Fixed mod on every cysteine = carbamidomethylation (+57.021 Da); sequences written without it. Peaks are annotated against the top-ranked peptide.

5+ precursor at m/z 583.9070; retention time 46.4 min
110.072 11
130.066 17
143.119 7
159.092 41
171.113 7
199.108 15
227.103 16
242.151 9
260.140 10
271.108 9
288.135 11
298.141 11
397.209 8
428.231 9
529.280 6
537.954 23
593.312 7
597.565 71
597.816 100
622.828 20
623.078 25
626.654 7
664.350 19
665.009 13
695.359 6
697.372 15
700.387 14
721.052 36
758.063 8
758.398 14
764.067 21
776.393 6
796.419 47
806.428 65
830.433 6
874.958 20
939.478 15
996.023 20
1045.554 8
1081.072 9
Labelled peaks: 695.359 (y5); 700.387 (y11^2+); 806.428 (y13^2+ +PD); 537.954 (y13^3+); 874.958 (y14^2+ +H); 939.478 (y15^2+ +E); 626.654 (y15^3+); 996.023 (y16^2+ +I); 664.350 (y16^3+); 1045.554 (y17^2+ +V); 697.372 (y17^3+); 1081.072 (y18^2+ +A); 721.052 (y18^3+); 764.067 (y19^3+ +E); 796.419 (y20^3+ +P); 242.151 (b3 +AGL); 428.231 (b4 +W); 529.280 (b5 +T); 143.119 (int(GL-CO)); 171.113 (int(GL)); 199.108 (int(TP)); 227.103 (int(PE)); 260.140 (int(WT-CO)); 288.135 (int(WT)); 298.141 (int(PEA)); 397.209 (int(PEAV)); 110.072 (Imm-H); 159.092 (Imm-W)
Top candidate: AGLWTPEAVIEHPDAVRQLHMEFLR, high, 99%
Modified residues: none; Formula: C132H203N37O36S; Calculated monoisotopic mass: 2914.4912 Da; Protein: S-methylmethionine--homocysteine S-methyltransferase BHMT2 (BHMT2, Q9H2M3); Protein positions: 41-65; Protein's organism: Homo sapiens; Precursor neutral mass: 2914.499 Da

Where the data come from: The sample analysed here came from Homo sapiens. Digest: trypsin. Acquired with HCD fragmentation.